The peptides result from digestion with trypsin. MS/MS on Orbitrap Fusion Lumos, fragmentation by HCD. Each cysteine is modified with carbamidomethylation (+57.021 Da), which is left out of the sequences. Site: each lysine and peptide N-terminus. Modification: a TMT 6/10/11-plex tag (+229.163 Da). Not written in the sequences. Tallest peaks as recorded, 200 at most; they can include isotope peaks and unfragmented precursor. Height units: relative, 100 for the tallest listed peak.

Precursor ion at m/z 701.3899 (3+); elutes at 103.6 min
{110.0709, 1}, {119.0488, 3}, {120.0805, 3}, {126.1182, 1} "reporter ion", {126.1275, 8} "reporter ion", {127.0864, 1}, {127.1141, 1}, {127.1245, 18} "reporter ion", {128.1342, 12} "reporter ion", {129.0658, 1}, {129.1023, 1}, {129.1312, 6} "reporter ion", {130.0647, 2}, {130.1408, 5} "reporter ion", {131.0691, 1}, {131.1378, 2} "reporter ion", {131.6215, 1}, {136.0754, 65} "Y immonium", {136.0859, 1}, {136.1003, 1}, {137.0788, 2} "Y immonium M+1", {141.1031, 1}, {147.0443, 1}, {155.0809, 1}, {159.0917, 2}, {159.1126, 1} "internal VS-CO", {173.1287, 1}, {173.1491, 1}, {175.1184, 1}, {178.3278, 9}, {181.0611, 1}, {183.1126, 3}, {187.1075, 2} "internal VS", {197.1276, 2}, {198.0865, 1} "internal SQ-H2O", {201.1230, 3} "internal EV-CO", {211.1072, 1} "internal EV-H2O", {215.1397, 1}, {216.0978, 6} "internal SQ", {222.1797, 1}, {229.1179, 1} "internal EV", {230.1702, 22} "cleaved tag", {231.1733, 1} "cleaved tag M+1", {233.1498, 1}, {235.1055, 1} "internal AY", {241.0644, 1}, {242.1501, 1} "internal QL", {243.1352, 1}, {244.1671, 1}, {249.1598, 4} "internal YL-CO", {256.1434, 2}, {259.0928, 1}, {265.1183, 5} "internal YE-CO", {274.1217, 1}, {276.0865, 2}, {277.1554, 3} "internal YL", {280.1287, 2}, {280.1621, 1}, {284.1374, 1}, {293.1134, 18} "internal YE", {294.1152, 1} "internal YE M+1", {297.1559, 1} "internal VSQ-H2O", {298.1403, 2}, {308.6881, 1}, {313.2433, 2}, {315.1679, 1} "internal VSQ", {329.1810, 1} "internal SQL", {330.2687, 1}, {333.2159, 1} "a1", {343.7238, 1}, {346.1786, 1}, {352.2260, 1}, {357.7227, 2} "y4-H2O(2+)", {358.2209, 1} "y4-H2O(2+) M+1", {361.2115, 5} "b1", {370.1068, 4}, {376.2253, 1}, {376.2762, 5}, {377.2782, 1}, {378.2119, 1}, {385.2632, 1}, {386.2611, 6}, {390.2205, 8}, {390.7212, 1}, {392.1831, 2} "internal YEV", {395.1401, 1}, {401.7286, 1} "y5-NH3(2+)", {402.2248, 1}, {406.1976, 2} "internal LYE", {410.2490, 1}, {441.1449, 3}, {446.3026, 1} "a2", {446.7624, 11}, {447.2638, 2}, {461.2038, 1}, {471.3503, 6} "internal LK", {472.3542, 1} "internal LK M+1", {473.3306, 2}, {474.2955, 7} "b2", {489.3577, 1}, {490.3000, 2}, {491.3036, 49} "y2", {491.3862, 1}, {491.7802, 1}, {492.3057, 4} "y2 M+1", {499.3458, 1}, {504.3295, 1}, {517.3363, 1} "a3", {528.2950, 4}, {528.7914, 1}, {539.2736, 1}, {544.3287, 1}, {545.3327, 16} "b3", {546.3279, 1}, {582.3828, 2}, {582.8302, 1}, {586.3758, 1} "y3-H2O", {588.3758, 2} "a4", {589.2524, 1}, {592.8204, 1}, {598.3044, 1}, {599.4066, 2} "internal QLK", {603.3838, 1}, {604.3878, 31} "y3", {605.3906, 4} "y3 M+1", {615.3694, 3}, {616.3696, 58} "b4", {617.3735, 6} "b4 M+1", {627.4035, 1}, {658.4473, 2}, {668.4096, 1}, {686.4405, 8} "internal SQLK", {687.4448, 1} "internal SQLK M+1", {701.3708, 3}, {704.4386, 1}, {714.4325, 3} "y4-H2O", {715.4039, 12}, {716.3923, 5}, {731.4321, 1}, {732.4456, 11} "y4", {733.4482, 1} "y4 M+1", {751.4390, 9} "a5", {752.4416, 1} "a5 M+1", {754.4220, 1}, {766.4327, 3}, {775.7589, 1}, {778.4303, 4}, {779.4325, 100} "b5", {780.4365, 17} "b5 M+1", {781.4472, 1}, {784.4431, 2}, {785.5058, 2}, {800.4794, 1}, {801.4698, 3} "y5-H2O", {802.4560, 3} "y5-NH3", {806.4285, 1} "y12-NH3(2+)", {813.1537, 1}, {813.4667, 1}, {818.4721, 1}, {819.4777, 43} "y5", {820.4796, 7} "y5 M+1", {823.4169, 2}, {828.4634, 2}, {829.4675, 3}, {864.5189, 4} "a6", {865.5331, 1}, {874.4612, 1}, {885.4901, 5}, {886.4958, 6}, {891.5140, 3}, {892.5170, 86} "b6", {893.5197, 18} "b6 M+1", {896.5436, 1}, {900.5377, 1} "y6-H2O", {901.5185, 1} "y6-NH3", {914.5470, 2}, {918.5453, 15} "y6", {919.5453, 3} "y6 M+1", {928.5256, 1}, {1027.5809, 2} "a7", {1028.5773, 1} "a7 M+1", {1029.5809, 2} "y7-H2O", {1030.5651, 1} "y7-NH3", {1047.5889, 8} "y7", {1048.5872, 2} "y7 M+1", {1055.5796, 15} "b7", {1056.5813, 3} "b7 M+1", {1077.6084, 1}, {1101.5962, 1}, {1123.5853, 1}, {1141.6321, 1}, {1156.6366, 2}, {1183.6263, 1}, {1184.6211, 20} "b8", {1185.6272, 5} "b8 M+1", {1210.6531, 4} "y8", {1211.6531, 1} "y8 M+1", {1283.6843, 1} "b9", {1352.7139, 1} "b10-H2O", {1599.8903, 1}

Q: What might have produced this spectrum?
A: {"MLAAYLYEVSQLKD": "confident, 99%"}